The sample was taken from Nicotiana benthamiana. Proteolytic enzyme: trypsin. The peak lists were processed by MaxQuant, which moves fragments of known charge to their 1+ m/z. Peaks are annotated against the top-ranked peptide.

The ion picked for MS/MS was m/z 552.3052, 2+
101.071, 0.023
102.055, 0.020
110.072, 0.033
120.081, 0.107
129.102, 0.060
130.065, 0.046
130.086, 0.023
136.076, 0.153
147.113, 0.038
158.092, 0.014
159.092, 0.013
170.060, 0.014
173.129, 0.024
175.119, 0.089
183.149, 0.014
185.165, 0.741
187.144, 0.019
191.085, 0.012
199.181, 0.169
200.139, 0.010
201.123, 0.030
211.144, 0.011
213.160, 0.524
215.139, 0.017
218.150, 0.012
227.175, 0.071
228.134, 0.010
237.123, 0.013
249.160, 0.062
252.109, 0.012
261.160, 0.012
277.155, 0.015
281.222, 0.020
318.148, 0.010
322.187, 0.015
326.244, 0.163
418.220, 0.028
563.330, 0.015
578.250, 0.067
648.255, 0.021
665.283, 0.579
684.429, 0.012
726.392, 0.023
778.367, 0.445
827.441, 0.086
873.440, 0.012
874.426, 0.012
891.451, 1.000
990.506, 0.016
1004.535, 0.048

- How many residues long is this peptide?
  9 residues.

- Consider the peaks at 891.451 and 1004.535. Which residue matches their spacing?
  The spacing of 113.084 matches leucine or isoleucine (L/I), whose residue mass is 113.084.

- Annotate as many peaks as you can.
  {"158.09": "y1-NH3", "159.09": "Imm-W", "173.13": "int IS-CO", "175.12": "y1", "185.17": "a2", "199.18": "int IL-CO", "201.12": "int IS", "213.16": "b2", "227.18": "int IL", "326.24": "b3", "418.22": "y3", "578.25": "y4", "648.26": "y5-NH3", "665.28": "y5", "778.37": "y6", "873.44": "y7-H2O", "874.43": "y7-NH3", "891.45": "y7", "1004.54": "y8"}

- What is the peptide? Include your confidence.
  {"VILISC[+57.0215]GWR": "very strong, 99%"}

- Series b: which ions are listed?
  b2 and b3.

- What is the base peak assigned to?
  m/z 891.451, ion y7, the last 7 residues (LISCGWR), charge 1+.